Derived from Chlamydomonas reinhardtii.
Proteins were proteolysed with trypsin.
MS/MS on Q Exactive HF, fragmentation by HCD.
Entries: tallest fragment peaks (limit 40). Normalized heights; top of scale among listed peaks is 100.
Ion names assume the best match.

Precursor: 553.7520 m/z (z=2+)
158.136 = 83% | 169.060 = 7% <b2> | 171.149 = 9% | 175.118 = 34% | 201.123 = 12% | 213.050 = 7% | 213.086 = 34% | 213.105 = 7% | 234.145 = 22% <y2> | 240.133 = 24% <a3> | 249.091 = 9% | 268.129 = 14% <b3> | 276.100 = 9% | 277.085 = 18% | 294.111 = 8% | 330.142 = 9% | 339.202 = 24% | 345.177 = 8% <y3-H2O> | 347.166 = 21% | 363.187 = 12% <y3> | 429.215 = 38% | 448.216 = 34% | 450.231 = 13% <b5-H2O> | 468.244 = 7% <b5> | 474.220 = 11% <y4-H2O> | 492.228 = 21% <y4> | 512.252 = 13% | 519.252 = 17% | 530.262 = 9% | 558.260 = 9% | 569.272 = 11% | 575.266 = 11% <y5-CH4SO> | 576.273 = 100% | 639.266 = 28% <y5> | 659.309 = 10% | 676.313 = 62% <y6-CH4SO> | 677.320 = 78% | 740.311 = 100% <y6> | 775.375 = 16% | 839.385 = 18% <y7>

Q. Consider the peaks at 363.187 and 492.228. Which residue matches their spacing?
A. Difference 129.041, in line with glutamate (E) (residue mass 129.043).

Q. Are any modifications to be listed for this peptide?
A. Yes. The peptide carries the following: cyclisation to pyroglutamate on the N-terminus and oxidation on M6.

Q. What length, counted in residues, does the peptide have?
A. 10 residues long.

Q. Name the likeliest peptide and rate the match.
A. [Gln->pyro-Glu]-QGVVTM[Oxidation]EESK (confidence 99%)

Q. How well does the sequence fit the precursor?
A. Calculated m/z: 553.7553; error: -6.0 ppm.

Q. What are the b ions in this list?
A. b2, b3 and b5.

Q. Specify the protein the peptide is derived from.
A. Uncharacterized protein (CHLRE_07g339150v5, A8ITH8), residues 203 to 212.

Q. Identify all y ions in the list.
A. y2, y3, y4, y5, y6 and y7.